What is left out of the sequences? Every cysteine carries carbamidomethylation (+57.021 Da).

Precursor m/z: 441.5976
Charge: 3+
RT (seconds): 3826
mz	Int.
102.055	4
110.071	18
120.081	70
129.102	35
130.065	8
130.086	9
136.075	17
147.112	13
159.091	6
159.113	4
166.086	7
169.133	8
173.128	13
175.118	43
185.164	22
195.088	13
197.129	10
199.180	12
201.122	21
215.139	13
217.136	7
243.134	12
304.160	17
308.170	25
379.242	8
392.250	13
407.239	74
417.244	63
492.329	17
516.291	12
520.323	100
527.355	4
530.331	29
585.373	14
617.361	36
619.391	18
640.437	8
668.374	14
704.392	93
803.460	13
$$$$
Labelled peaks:
immonium E 102.055
immonium H 110.071
int SI-CO 173.128
y1 175.118
b2 195.088
int SI 201.122
int LE-CO 215.139
int LE 243.134
y2 304.160
b3 308.170
a4 379.242
b4 407.239
y3 417.244
a5 492.329
b5 520.323
y4 530.331
y5 617.361
b6 619.391
y6 704.392
y7 803.460
Peptide: HGIVIVSSILER, confident, 99%
Mods: none
Elemental formula: C59H103N17O17
Mass error: -0.6 ppm
Explained intensity: 68%
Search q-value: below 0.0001
Protein: Beta-ureidopropionase (100113520, A0A7M7G525)
Protein positions: 152-163
Precursor neutral mass: 1321.771 Da

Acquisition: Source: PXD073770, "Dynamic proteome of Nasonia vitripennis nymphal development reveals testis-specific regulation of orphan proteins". The sample was obtained from Nasonia vitripennis. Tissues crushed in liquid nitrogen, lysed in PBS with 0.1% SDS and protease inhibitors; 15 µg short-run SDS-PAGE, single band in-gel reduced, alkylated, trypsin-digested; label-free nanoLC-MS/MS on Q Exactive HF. Enzyme: trypsin. Spectra were acquired on Q Exactive HF.